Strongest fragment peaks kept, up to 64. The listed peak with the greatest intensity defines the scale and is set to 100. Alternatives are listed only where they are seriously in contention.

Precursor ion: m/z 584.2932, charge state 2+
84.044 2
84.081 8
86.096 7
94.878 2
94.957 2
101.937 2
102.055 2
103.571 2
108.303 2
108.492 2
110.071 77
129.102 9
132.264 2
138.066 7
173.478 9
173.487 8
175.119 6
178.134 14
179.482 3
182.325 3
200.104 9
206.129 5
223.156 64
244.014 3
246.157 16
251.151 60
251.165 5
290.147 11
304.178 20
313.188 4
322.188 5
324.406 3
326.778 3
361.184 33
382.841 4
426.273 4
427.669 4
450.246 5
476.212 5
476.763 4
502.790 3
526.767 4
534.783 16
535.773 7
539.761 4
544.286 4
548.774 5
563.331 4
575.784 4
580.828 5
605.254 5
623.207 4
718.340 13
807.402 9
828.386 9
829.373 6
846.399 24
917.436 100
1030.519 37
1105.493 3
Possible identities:
* HLAQIEDDRA (firm)
PTMs: none; Elemental formula: C48H78N16O18; Theoretical neutral mass: 1166.5680 Da; Mass error: +3.3 ppm; Bonds covered: 8 of 9; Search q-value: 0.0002; Protein match: Structural maintenance of chromosomes flexible hinge domain-containing protein 1 (SMCHD1, A6NHR9); Precursor neutral mass: 1166.572 Da
Fragment assignments:
* 246.157 = y2
* 361.184 = y3
* 476.212 = y4
* 605.254 = y5
* 718.340 = y6
* 846.399 = y7
* 917.436 = y8
* 1030.519 = y9
* 251.151 = b2
* 322.188 = b3
* 450.246 = b4
* 563.331 = b5
* 807.402 = b7
* 828.386 = y7-H2O
* 829.373 = y7-NH3
* 304.178 = b3-H2O
* 223.156 = a2
* 575.784 = p-NH3^2
* 200.104 = internal-AQ
* 313.188 = internal-LAQ
* 426.273 = internal-LAQI
* 84.044 = immonium E-H2O
* 86.096 = immonium L/I
* 102.055 = immonium E
* 110.071 = immonium H

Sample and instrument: Taxonomy: Homo sapiens. Sample details: run type: fraction series; strain: SK-N-MC expressing HLA-A*02:01; material: cells; health: Ewing sarcoma; treatment: interferon gamma; dose: 100 IU/mL; time: 24 h; extract: HLA class I peptides (bb7.2 immunoprecipitation); fraction: 2. Sample preparation did not include digestion with a protease. The instrument in this experiment was Orbitrap Fusion; ions were fragmented by HCD.